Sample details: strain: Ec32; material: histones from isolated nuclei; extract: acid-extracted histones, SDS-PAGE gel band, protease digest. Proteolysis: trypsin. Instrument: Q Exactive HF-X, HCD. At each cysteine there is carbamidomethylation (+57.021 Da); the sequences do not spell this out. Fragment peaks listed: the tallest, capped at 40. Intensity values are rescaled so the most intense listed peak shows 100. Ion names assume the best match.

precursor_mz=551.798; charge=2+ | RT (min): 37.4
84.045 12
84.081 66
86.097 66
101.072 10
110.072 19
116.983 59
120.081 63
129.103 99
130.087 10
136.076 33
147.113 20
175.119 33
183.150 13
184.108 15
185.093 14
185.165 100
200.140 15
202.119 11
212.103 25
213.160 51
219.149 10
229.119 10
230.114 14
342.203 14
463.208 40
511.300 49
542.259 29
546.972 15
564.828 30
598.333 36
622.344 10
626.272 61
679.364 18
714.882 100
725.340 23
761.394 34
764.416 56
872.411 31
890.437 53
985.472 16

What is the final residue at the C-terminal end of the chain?
Arginine, symbol R.

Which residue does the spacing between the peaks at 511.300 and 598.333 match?
Between the peaks lies a gap of 87.033, matching serine (S), for which the residue mass is 87.032.

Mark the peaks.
{"84.05": "imm(E-H2O)", "86.10": "imm(L/I)", "136.08": "imm(Y)", "175.12": "y1", "185.17": "a2", "213.16": "b2", "342.20": "b3", "511.30": "y5", "598.33": "y6", "761.39": "y7", "890.44": "y8"}

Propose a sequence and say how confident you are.
1. LVEYSPAPAR, 99%

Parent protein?
Similar to Uncharacterized protein conserved in bacteria with a cystatin-like fold (Uncharacterized, D7FN21), residues 358 to 367.